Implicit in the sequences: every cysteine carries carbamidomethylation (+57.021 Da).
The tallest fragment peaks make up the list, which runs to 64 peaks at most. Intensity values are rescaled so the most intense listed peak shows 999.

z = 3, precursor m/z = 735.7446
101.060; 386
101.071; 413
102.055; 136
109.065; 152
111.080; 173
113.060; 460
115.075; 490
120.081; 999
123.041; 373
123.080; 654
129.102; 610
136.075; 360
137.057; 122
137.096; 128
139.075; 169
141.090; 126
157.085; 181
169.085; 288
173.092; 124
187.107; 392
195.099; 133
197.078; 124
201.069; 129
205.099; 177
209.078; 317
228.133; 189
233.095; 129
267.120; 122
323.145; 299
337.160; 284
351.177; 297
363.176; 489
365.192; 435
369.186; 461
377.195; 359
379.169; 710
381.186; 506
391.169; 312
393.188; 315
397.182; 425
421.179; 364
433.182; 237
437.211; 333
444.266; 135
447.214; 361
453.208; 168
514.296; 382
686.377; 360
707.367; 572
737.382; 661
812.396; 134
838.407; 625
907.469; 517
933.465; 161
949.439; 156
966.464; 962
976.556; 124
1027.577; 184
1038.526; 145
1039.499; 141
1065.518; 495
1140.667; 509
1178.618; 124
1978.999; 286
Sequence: ATFLKLAGPQLVQMFIGDGAK
P(correct): 0.90
Next best: none
Modifications: none | Intensity explained: 31% | Neutral mass: 2204.212 Da
Fragment assignments:
120.081,Imm-F
966.464,y9
838.407,y8
129.102,y1-H2O
707.367,y7
1140.667,b11
1065.518,y10
101.071,Imm-Q
514.296,b10++
447.214,y5
1027.577,b10
949.439,y9-NH3
1178.618,y11
173.092,b2

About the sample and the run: The study covers Homo sapiens and Mus musculus. Proteins were subjected to digestion with trypsin. These are deconvoluted peaks, so an ion of higher charge, the precursor included, can appear at its 1+ m/z.